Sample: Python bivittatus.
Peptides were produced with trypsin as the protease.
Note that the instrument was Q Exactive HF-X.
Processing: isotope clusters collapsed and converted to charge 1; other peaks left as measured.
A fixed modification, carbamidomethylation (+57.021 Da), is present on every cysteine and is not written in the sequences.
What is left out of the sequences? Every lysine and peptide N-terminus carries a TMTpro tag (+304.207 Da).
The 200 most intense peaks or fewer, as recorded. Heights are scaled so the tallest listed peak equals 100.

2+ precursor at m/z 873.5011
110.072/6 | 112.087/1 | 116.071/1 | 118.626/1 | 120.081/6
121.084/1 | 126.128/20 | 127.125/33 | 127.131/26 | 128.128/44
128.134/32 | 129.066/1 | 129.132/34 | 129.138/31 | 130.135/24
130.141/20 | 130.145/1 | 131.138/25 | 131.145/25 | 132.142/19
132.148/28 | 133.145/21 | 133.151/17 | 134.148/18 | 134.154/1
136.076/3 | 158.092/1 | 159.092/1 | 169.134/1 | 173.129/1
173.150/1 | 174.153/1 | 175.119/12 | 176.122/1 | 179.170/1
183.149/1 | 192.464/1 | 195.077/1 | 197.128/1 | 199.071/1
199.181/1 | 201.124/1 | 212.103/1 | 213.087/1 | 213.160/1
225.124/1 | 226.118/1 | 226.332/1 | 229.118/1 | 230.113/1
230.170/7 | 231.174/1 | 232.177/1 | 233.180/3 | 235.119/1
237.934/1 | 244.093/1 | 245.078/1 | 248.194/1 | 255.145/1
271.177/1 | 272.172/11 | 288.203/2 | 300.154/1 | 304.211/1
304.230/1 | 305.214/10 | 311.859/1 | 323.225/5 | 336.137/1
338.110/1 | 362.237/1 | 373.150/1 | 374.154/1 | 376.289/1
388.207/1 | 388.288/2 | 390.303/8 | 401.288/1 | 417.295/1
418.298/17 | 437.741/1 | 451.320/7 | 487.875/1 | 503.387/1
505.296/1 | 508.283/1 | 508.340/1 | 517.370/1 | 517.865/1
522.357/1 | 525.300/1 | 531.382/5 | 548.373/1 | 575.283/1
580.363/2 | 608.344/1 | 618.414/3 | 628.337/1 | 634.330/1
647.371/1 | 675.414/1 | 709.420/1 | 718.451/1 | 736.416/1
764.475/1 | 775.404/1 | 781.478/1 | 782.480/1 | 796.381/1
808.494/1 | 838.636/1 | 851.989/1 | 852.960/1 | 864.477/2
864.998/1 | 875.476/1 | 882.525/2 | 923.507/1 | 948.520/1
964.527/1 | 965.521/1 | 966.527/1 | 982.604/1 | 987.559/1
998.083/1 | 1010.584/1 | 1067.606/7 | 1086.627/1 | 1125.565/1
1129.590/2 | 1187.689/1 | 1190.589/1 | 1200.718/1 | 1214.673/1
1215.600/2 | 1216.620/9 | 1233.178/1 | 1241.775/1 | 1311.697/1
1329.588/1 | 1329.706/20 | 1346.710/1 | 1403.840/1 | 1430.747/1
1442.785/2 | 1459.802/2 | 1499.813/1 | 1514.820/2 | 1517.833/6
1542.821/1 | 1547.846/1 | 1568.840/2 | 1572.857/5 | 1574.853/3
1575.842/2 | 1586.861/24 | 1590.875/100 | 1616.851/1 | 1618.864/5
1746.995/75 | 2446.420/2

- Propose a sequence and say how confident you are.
  IISYTQGFMLLR
Estimated confidence: 99%

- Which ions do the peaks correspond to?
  {"175.119": "y1", "288.203": "y2", "401.288": "y3", "736.416": "y6", "864.477": "y7", "965.521": "y8", "418.298": "b1", "531.382": "b2", "618.414": "b3", "781.478": "b4", "882.525": "b5", "1010.584": "b6", "1067.606": "b7", "1214.673": "b8", "158.092": "y1-NH3", "271.177": "y2-NH3", "390.303": "a1", "503.387": "a2", "112.087": "imm R-NH3", "120.081": "imm F", "136.076": "imm Y", "305.214": "whole tag", "126.128": "tag reporter", "127.125": "tag reporter", "127.131": "tag reporter", "128.128": "tag reporter", "128.134": "tag reporter", "129.132": "tag reporter", "129.138": "tag reporter", "130.135": "tag reporter", "130.141": "tag reporter", "130.145": "tag reporter", "131.138": "tag reporter", "131.145": "tag reporter", "132.142": "tag reporter", "132.148": "tag reporter", "133.145": "tag reporter", "133.151": "tag reporter", "134.148": "tag reporter", "134.154": "tag reporter", "121.084": "imm F isotope", "176.122": "y1 isotope", "966.527": "y8 isotope"}

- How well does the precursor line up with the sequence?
  The error is +0.3 ppm, given a calculated m/z of 873.5008.

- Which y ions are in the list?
  y1, y2, y3, y6, y7 and y8.

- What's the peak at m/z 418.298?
  At m/z 418.298: b1, corresponding to the first residue (I), charge 1+.

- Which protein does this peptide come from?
  6-phosphogluconate dehydrogenase, decarboxylating (PGD, A0A9F5IKN9), residues 319 to 330.